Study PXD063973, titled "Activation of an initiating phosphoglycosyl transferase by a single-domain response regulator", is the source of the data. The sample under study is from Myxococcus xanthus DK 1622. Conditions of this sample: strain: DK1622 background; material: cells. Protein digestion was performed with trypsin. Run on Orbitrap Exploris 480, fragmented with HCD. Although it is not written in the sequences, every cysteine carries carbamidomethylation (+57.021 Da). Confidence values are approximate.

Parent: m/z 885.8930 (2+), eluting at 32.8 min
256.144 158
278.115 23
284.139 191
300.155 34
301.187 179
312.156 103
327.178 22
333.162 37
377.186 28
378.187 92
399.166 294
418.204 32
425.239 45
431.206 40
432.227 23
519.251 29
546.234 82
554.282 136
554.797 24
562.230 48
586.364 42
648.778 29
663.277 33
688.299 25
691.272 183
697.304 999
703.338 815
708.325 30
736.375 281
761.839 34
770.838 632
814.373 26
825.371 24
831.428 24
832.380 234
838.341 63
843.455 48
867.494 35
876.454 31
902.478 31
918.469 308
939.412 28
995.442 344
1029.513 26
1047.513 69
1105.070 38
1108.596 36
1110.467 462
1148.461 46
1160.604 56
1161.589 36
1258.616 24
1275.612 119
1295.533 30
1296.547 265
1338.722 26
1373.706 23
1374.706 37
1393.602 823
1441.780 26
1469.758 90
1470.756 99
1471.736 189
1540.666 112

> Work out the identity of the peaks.
418.204 [y4], 519.251 [y5 +T], 703.338 [y7 +PS], 832.380 [y8 +E], 995.442 [y9 +Y], 1110.467 [y10 +D], 1296.547 [y11 +W], 648.778 [y11++], 1393.602 [y12 +P], 697.304 [y12++], 1540.666 [y13 +F], 770.838 [y13++], 378.187 [b3 +MVF], 939.412 [b7], 814.373 [y8-H2O], 688.299 [y12-H2O++], 761.839 [y13-H2O++], 256.144 [PW-CO internal], 284.139 [PW internal], 399.166 [PWD internal], 431.206 [FPW internal], 546.234 [FPWD internal], 562.230 [PWDY internal], 691.272 [PWDYE internal]

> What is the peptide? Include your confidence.
MVFPWDYEPSTGDAR (prob. 99%)

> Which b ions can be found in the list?
b3 and b7.

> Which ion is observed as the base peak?
The peak at m/z 697.304 is the ion y12++, which here means the last 12 residues (PWDYEPSTGDAR), charge 2+.

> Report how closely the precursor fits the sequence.
Theory gives m/z 885.8932; the error is then -0.3 ppm.